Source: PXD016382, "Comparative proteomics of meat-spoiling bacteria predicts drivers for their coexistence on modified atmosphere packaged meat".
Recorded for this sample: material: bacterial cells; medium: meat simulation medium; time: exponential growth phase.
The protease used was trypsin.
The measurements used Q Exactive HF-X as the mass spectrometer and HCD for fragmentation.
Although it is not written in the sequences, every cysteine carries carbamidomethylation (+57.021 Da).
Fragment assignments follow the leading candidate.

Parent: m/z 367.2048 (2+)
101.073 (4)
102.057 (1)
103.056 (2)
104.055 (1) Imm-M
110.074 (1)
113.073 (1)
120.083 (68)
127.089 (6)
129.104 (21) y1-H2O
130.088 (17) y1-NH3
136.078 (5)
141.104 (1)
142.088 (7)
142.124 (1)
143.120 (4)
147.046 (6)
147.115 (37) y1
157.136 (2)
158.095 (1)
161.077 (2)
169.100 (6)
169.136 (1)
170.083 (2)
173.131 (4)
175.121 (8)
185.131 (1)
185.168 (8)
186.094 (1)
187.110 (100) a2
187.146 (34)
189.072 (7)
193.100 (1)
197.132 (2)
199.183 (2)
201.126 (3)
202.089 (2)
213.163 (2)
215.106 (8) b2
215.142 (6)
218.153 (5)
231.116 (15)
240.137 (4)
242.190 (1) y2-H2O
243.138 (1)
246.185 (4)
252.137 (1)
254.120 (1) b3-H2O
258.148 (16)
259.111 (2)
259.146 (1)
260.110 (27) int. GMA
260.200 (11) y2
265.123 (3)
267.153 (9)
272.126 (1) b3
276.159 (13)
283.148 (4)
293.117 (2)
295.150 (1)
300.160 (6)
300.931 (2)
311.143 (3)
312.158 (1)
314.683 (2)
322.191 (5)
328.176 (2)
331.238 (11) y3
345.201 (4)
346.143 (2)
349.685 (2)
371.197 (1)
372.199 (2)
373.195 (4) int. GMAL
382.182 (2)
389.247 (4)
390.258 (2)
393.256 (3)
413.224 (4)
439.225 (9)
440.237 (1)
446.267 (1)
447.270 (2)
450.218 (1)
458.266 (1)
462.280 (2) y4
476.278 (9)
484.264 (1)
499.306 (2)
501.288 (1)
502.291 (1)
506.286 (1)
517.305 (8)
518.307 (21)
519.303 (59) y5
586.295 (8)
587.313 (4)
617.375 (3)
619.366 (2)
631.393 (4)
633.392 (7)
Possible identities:
- DVGMALK [95%]
Formula: C31H56N8O10S
Calculated mass: 732.3840 Da
Backbone bonds with an ion: 5 of 6
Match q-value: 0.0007
Observed mass: 732.395 Da
Order not fixed by the main ion series: D1-V2